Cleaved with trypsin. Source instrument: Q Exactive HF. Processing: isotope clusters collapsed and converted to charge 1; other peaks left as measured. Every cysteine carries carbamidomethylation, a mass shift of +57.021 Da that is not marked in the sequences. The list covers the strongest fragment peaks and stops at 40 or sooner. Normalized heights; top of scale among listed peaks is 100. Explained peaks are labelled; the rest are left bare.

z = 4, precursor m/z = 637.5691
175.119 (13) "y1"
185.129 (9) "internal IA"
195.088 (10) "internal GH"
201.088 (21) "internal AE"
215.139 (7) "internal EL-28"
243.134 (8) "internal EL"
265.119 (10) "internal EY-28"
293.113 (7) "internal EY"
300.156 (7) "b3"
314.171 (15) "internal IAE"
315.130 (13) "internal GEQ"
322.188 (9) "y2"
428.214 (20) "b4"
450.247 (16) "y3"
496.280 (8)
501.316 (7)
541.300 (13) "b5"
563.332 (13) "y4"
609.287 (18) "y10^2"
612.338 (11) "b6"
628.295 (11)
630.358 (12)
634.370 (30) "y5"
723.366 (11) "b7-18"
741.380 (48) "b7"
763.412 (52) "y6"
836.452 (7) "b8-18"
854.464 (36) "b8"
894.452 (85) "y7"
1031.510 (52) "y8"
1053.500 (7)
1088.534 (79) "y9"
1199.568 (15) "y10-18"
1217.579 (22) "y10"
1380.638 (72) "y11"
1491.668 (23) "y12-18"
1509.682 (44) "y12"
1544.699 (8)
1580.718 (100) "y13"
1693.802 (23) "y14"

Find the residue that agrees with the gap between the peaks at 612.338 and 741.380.
Gap of 129.042 observed, consistent with residue mass 129.043 for glutamate (E).

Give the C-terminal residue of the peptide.
Residue: arginine (R).

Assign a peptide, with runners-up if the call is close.
  LGEQIAELLAEYEGHMEALQFR: 99%

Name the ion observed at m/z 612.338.
m/z 612.338 is labelled b6, which refers to the first 6 residues (LGEQIA), charge 1+.

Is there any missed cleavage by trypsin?
Zero missed sites.

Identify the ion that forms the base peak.
m/z 1580.718 is y13: the last 13 residues (AEYEGHMEALQFR), charge 1+.

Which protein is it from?
Methionine--tRNA ligase (metG, A0ABY3Z3T8), residues 429 to 450.